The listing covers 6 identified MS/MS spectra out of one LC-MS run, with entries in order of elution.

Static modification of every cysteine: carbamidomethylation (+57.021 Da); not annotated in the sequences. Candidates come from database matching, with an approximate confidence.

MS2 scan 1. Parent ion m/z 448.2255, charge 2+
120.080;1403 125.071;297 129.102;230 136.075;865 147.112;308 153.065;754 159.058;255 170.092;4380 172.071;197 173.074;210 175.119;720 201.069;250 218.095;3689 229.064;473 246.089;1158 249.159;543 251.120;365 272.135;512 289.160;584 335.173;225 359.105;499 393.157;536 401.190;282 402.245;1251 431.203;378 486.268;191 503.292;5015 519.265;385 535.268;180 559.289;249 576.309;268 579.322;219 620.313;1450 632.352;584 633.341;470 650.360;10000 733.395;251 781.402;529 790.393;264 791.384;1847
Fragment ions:
ion	m/z
y1	175.119
y2	289.160
y3	402.245
y4	503.292
y5	650.360
y6	781.402
b2	246.089
b3	393.157
y2-NH3	272.135
y4-NH3	486.268
y5-H2O	632.352
y5-NH3	633.341
b2-NH3	229.064
a2	218.095
F immonium	120.080
Peptide call: NMFTINR [99%]
Monoisotopic mass: 894.4382 Da
Bonds covered: 6 of 6
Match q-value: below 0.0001
From protein: Cadherin-1 (CDH1, P12830)
Precursor neutral mass: 894.436 Da

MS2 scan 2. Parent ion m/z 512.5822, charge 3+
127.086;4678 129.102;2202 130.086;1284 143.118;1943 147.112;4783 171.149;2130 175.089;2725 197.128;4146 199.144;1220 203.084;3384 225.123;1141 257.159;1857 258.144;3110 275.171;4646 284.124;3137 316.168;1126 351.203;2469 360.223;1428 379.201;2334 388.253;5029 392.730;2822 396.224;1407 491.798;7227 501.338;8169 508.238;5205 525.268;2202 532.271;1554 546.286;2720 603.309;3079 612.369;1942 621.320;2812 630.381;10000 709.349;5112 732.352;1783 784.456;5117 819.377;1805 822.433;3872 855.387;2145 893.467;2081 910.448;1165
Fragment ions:
ion	m/z
y4	532.271
y5	603.309
y6	732.352
y7	819.377
Peptide call: NYTPQLSEAEVER [90%]; else ELDEDISATSSIQK [5%]
The evidence is split between these peptides.
Monoisotopic mass: 1534.7264 Da
Bonds covered: 4 of 12
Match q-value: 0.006
From protein: Neutrophil collagenase (MMP8, P22894)
Precursor neutral mass: 1534.725 Da

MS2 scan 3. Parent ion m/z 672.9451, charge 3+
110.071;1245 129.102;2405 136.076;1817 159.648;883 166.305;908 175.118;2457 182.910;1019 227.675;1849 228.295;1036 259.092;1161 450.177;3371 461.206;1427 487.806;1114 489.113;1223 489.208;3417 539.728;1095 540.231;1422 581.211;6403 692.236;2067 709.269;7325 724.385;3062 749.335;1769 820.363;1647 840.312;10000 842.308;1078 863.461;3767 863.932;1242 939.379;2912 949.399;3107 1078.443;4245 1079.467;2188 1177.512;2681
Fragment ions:
ion	m/z
y1	175.118
y3	450.177
y4	581.211
y5	709.269
y6	840.312
y7	939.379
b4	489.208
b7	820.363
b8	949.399
b9	1078.443
b9^2	539.728
b10	1177.512
internal-EE	259.092
H immonium	110.071
Y immonium	136.076
b9^2+i	540.231
Peptide call: TSHYPYAEEVMQMCDR [99%]
Monoisotopic mass: 2015.8176 Da
Bonds covered: 9 of 15
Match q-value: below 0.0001
From protein: Beta-glucuronidase (GUSB, P08236)
Precursor neutral mass: 2015.813 Da

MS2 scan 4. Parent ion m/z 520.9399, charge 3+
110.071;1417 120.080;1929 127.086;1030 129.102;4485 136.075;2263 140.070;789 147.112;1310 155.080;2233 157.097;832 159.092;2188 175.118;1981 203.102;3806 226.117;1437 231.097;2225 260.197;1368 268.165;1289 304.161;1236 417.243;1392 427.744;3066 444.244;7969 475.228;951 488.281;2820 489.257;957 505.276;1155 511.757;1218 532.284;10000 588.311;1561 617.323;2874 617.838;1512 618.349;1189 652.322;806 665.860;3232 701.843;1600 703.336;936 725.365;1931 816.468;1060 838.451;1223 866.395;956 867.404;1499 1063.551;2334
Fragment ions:
ion	m/z
y1	175.118
y4	475.228
y5	588.311
y6	725.365
y7	838.451
y9	1063.551
y9^2	532.284
y12^2	665.860
y12^3	444.244
b2	231.097
a2	203.102
internal-PGL	268.165
H immonium	110.071
Peptide call: TEPGLPQIHLEGNR [99%]
Monoisotopic mass: 1559.8056 Da
Bonds covered: 7 of 13
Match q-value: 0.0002
From protein: Protein sidekick-1 (SDK1, Q7Z5N4)
Precursor neutral mass: 1559.798 Da

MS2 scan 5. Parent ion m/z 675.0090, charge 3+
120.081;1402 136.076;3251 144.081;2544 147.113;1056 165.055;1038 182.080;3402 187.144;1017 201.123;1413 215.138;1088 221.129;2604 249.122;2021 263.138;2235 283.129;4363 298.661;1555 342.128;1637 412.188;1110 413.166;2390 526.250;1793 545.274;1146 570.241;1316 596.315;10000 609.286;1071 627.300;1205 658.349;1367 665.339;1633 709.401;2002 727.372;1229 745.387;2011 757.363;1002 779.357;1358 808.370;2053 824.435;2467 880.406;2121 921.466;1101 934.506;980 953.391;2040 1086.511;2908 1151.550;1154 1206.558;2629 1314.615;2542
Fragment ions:
ion	m/z
y1	147.113
y6	596.315
y6^2	298.661
y7	709.401
b6	658.349
b7	745.387
b10	1086.511
b12	1314.615
b7-H2O	727.372
internal-PED	342.128
internal-PSNFV	545.274
internal-PEDLD	570.241
F immonium	120.081
Peptide call: IPSNFVSPEDLDIPGHASK [90%]
Monoisotopic mass: 2022.0058 Da
Bonds covered: 6 of 18
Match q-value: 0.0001
From protein: Tyrosine-protein phosphatase non-receptor type 7 (PTPN7, P35236)
Precursor neutral mass: 2022.005 Da

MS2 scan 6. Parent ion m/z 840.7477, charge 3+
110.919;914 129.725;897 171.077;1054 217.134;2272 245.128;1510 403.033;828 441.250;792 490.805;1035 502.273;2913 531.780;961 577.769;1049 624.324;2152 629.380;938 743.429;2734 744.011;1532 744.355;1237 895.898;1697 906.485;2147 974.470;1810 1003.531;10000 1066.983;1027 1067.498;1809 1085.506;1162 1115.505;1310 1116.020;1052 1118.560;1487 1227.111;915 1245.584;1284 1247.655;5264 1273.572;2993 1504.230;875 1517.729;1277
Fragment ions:
ion	m/z
y5	629.380
y6	743.429
y7	906.485
y8	1003.531
y8^2	502.273
y10	1247.655
y10^2	624.324
b10	1085.506
b12	1273.572
b14	1517.729
b10-H2O	1067.498
b11-H2O^2	577.769
a12	1245.584
internal-PF-CO	217.134
internal-PF	245.128
Peptide call: VWEDRPSSAGSTPFPYNPLIMR [90%]
Monoisotopic mass: 2519.2267 Da
Bonds covered: 6 of 21
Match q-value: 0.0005
From protein: Nuclear receptor corepressor 2 (NCOR2, Q9Y618)
Precursor neutral mass: 2519.221 Da

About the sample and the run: Sample source (organism): Homo sapiens. Biopsy ground in liquid nitrogen, TCA/acetone precipitation, urea solubilisation, reduction/alkylation, trypsin digestion; EASY-nLC 1200 nanoflow LC, Orbitrap Exploris 480, label-free. Conditions of this sample: material: colon biopsy tissue; clinical group: severe ulcerative colitis; treatment: none (no infliximab history). The protease used was trypsin. Setup: Orbitrap Exploris 480, HCD.